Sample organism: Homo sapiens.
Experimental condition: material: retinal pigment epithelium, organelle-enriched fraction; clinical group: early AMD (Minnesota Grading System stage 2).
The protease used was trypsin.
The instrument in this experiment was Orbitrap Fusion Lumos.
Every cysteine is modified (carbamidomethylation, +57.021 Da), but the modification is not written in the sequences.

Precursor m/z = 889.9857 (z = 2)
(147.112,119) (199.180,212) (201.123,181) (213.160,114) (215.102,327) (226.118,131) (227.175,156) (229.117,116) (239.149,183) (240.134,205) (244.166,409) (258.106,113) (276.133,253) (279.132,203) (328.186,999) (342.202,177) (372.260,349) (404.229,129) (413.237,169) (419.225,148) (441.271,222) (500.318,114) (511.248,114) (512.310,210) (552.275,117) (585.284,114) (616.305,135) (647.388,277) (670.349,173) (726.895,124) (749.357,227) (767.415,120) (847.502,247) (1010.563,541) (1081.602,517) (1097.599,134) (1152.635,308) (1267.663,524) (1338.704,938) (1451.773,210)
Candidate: VDIIADAAYSIFQKPK (confidence 99%)
PTMs: none
Formula: C83H131N19O24
Precursor mass error: -2.6 ppm
Share of listed intensity explained: 78%
Cleavages seen: 13 of 15
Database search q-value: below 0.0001
Source protein: Hydroxysteroid dehydrogenase-like protein 2 (HSDL2, Q6YN16)
Position in protein: 221-236
Organism: Homo sapiens
Order taken from the database: V1-D2, S10-I11
Marked peaks:
328.186,b(3)
1338.704,y(12)
1010.563,y(8)
1267.663,y(11)
1081.602,y(9)
244.166,y(2)
372.260,y(3)
215.102,b(2)
1152.635,y(10)
647.388,y(5)
276.133,FQ internal
847.502,y(7)
441.271,b(4)
199.180,II-28 internal
1451.773,y(13)
512.310,b(5)
201.123,SI internal
342.202,DII internal
413.237,DIIA internal
227.175,II internal
404.229,FQK internal
147.112,y(1)
229.117,DI internal
500.318,y(4)
258.106,ADA internal